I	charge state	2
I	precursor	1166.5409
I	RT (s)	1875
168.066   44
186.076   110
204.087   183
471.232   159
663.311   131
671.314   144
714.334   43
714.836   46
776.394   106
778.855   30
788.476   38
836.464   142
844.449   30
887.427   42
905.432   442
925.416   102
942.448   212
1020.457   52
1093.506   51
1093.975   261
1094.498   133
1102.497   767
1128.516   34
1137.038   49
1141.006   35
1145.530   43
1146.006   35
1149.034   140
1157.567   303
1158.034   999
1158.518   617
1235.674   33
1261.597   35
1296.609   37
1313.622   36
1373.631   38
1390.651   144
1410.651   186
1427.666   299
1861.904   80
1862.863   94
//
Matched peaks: 663.311 (y(7)), 776.394 (y(8)), 905.432 (y(9)), 1020.457 (y(10)), 1261.597 (y(12)), 1390.651 (y(13)), 471.232 (b(4)), 671.314 (b(6)), 942.448 (b(8)), 1427.666 (b(12)), 714.334 (b(12) 2+), 778.855 (b(13) 2+), 1093.506 (b(20) 2+), 887.427 (y(9)-H2O), 1373.631 (y(13)-NH3), 925.416 (b(8)-NH3), 1410.651 (b(12)-NH3), 1158.034 (precursor-NH3 2+), 714.836 (b(12) 2+ isotope)
First choice: RNAEAERDELQDEIGNNSSGK, probability 90%
Modified residues: none | Molecular formula: C91H150N32O40 | Theoretical neutral mass: 2331.0687 Da | Precursor mass error: -0.6 ppm | Intensity explained: 50% | Cleavages seen: 9 of 20 | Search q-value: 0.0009 | Protein: Myosin motor domain-containing protein (DPMN_026642, A0A9D4RDQ0) | Protein's organism: Dreissena polymorpha

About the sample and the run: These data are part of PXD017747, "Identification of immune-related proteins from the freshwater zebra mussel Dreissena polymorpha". The biological source of the sample is Dreissena polymorpha. The proteins underwent trypsin digestion. Instrument used: Q Exactive HF.